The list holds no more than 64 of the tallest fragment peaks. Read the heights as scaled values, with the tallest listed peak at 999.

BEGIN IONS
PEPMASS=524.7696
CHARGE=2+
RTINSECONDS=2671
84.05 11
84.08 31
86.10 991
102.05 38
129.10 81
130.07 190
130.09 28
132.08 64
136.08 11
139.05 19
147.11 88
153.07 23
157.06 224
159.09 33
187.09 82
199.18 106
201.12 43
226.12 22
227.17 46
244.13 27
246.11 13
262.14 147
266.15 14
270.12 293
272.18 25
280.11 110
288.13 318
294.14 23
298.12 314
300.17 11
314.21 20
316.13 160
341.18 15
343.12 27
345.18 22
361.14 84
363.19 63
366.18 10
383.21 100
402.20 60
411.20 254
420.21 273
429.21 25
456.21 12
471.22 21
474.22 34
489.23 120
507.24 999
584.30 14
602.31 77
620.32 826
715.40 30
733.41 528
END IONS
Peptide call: EWLLSGTN[Deamidated]K (99%)
Error: +0.9 ppm
Intensity explained: 82%
Bonds covered: 7 of 8
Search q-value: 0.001
Organism: Sordaria macrospora
Measured neutral mass: 1047.525 Da
Order not fixed by the main ion series: E1-W2
Ions assigned:
| m/z | ion |
|---|---|
| 147.11 | y1+ |
| 262.14 | y2+ |
| 363.19 | y3+ |
| 420.21 | y4+ |
| 507.24 | y5+ |
| 620.32 | y6+ |
| 733.41 | y7+ |
| 316.13 | b2+ |
| 429.21 | b3+ |
| 129.10 | y1-H2O+ |
| 130.09 | y1-NH3+ |
| 244.13 | y2-H2O+ |
| 345.18 | y3-H2O+ |
| 402.20 | y4-H2O+ |
| 489.23 | y5-H2O+ |
| 602.31 | y6-H2O+ |
| 715.40 | y7-H2O+ |
| 298.12 | b2-H2O+ |
| 411.20 | b3-H2O+ |
| 102.05 | a1+ |
| 288.13 | a2+ |
| 199.18 | LL-CO internal |
| 201.12 | LS internal |
| 227.17 | LL internal |
| 246.11 | SGT internal |
| 272.18 | WL-CO internal |
| 300.17 | WL internal |
| 314.21 | LLS internal |
| 361.14 | SGTN[Deamidated] internal |
| 84.05 | imm E-H2O |
| 84.08 | imm K-NH3 |
| 86.10 | imm L/I |
| 159.09 | imm W |

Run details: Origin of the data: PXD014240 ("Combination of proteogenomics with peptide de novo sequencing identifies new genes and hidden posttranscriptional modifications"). Sample source (organism): Sordaria macrospora. Conditions of this sample: strain: R19027 (wild type); genotype: wild type; genome: PRJNA391581; material: mycelium; time: 7 days; medium: BMM liquid medium; method: trypsin digestion, pH 8. The proteins underwent trypsin digestion.